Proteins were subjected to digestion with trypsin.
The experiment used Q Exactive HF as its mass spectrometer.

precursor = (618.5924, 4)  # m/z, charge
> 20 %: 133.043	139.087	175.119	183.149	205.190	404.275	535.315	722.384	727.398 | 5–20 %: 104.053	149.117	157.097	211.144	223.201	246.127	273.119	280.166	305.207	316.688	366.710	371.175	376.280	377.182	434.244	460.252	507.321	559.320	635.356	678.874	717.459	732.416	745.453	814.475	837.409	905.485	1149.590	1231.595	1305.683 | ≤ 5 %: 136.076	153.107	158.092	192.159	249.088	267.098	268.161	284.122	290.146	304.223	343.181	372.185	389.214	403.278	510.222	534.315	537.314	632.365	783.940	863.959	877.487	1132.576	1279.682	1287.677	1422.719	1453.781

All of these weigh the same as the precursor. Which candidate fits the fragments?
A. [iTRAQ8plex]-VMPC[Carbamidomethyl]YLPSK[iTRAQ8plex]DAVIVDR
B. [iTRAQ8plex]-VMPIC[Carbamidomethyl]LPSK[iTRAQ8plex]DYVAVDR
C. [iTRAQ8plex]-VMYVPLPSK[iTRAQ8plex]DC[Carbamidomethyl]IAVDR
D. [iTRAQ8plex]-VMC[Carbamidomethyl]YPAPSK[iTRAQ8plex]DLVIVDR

[iTRAQ8plex]-VMPIC[Carbamidomethyl]LPSK[iTRAQ8plex]DYVAVDR, choice B.

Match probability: 0.99
Interpreted peaks: 104.05 -> M immonium, 133.04 -> C(cam) immonium, 136.08 -> Y immonium, 158.09 -> y(1)-NH3, 175.12 -> y(1), 183.15 -> int PI-CO, 211.14 -> int PI, 273.12 -> y(2)-NH3, 280.17 -> y(5)²⁺, 290.15 -> y(2), 371.18 -> int PIC[Carbamidomethyl], 372.19 -> y(3)-NH3, 376.28 -> a(1), 389.21 -> y(3), 404.28 -> b(1), 460.25 -> y(4), 507.32 -> a(2), 535.32 -> b(2), 559.32 -> y(5), 632.37 -> b(3), 635.36 -> y(8)²⁺, 678.87 -> y(9)²⁺, 717.46 -> a(4), 722.38 -> y(6), 727.40 -> y(10)²⁺, 732.42 -> int PSK[iTRAQ8plex]D, 745.45 -> b(4), 783.94 -> y(11)²⁺, 837.41 -> y(7), 863.96 -> y(12)²⁺, 877.49 -> a(5), 905.49 -> b(5), 1453.78 -> y(10)